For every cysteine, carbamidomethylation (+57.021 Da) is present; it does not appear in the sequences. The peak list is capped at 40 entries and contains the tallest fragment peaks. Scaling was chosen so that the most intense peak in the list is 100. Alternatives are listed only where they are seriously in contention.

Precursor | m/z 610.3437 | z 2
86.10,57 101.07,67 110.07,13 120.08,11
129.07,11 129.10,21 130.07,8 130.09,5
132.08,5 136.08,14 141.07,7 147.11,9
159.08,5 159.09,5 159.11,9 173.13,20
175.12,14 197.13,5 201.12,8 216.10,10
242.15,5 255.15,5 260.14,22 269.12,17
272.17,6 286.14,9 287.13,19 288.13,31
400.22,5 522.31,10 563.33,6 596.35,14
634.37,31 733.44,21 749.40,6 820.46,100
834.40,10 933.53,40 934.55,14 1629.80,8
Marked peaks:
86.10 → L/I immonium
101.07 → Q immonium
120.08 → F immonium
141.07 → b2-18
159.08 → b2
173.13 → IS-28 internal
175.12 → y1
201.12 → IS internal
216.10 → SQ internal
242.15 → QI internal
269.12 → b3-18
287.13 → b3
400.22 → b4
522.31 → y9-18^2
563.33 → y4
634.37 → y5
733.44 → y6
820.46 → y7
Call: ASQISVAQFIR - 99%
Modified residues: none | Molecular formula: C54H90N16O16 | Intensity explained: 61% | Bond coverage: 7 of 10 | Organism: Nematostella vectensis | Measured neutral mass: 1218.673 Da

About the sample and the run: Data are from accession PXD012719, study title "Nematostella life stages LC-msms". Biological source: Nematostella vectensis. The proteins were cleaved with trypsin. Note that the instrument was Q Exactive. The software merged each recognised isotope cluster into one peak at charge 1.